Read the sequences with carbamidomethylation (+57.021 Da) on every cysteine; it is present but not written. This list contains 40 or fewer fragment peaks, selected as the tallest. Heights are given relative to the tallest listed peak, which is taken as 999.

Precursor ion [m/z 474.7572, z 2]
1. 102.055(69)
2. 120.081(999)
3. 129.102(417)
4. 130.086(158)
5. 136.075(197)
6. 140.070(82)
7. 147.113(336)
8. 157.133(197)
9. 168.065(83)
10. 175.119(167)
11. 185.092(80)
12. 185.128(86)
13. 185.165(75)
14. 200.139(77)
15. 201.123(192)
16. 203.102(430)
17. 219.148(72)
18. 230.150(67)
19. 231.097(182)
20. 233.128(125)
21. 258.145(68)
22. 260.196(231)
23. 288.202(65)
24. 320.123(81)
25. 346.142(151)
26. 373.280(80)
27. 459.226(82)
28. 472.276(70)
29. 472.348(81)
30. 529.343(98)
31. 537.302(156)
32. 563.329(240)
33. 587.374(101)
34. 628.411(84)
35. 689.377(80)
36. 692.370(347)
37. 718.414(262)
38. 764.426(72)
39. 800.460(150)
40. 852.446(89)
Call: TEMDVLLK
Match probability: 99%
Theoretical neutral mass: 947.4998 Da; Precursor error: +0.1 ppm; Intensity explained: 39%; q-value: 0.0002; Neutral mass: 947.500 Da; Order not fixed by the main ion series: T1-E2
Peaks accounted for:
1. 102.055(69) (immonium E)
2. 120.081(999) (?)
3. 129.102(417) (y1-H2O+)
4. 130.086(158) (y1-NH3+)
5. 136.075(197) (?)
6. 140.070(82) (?)
7. 147.113(336) (y1+)
8. 157.133(197) (?)
9. 168.065(83) (?)
10. 175.119(167) (?)
11. 185.092(80) (?)
12. 185.128(86) (?)
13. 185.165(75) (?)
14. 200.139(77) (?)
15. 201.123(192) (?)
16. 203.102(430) (a2+)
17. 219.148(72) (?)
18. 230.150(67) (?)
19. 231.097(182) (b2+)
20. 233.128(125) (?)
21. 258.145(68) (?)
22. 260.196(231) (y2+)
23. 288.202(65) (?)
24. 320.123(81) (?)
25. 346.142(151) (internal MDV)
26. 373.280(80) (y3+)
27. 459.226(82) (internal MDVL)
28. 472.276(70) (?)
29. 472.348(81) (y4+)
30. 529.343(98) (?)
31. 537.302(156) (?)
32. 563.329(240) (?)
33. 587.374(101) (y5+)
34. 628.411(84) (?)
35. 689.377(80) (?)
36. 692.370(347) (?)
37. 718.414(262) (y6+)
38. 764.426(72) (?)
39. 800.460(150) (?)
40. 852.446(89) (?)

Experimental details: Taxonomy: Actinia fragacea. The sample: material: nematocysts; extract: SDT buffer protein extract, trypsin digest. Digested with trypsin. Recorded on Q Exactive HF.